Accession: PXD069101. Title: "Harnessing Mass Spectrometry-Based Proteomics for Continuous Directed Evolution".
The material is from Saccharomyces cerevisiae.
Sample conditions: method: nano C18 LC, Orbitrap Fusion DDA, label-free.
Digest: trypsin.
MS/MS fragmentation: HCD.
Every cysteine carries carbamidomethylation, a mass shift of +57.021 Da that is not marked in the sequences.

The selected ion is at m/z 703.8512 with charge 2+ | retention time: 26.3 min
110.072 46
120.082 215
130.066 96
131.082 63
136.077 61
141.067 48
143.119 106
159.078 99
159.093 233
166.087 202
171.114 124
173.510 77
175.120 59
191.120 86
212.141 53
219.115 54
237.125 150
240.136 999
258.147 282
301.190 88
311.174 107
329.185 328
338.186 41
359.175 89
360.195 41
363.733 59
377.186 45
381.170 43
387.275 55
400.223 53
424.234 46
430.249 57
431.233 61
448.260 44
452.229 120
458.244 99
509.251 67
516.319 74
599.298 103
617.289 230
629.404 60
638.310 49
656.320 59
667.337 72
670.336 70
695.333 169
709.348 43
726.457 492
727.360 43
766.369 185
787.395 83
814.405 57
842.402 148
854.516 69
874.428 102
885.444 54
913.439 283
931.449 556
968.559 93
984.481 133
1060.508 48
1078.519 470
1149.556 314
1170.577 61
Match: GTVAFGSGLHGWAF
Probability: 0.99
Next best: none found
Mods: none
Molecular formula: C67H91N17O17
Intensity explained: 65%
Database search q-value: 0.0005
Organism: Saccharomyces cerevisiae
Neutral mass: 1405.688 Da
Fragment assignments:
m/z 110.072: imm(H)
m/z 120.082: imm(F)
m/z 131.082: a2
m/z 141.067: b2-H2O
m/z 143.119: internal-VA-CO
m/z 159.078: b2
m/z 159.093: imm(W)
m/z 166.087: y1
m/z 171.114: internal-VA
m/z 219.115: y2-H2O
m/z 237.125: y2
m/z 240.136: b3-H2O
m/z 258.147: b3
m/z 301.190: a4
m/z 311.174: b4-H2O
m/z 329.185: b4
m/z 381.170: internal-HGW
m/z 458.244: b5-H2O
m/z 617.289: y5
m/z 695.333: precursor-NH3^2
m/z 787.395: y7
m/z 874.428: y8
m/z 913.439: y9-H2O
m/z 931.449: y9
m/z 1060.508: y10-H2O
m/z 1078.519: y10
m/z 1149.556: y11
m/z 1170.577: b12